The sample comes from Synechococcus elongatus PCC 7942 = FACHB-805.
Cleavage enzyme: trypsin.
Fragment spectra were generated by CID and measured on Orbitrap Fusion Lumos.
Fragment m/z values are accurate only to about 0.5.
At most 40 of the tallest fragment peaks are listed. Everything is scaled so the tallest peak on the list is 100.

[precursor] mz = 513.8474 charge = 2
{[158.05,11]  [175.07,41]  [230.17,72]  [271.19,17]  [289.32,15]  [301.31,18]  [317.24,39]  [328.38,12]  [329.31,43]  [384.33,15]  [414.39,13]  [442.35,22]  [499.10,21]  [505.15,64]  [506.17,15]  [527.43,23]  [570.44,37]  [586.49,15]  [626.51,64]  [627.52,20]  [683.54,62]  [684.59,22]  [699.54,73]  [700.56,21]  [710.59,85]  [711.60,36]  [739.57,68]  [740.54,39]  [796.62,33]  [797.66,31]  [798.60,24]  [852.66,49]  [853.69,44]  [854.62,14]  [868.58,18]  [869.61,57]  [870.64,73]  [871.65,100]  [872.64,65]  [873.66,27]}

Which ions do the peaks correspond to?
175.07 = y1, 710.59 = y6, 317.24 = b1, 414.39 = b2, 527.43 = b3, 626.51 = b4, 739.57 = b5, 852.66 = b6, 271.19 = y2-17, 384.33 = y3-17, 289.32 = a1, 505.15 = parent-18^2, 627.52 = b4 iso1, 711.60 = y6 iso1, 740.54 = b5 iso1

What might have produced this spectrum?
[TMT6plex]-SPIVLLR, probability 99%

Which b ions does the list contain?
b1, b2, b3, b4, b5 and b6.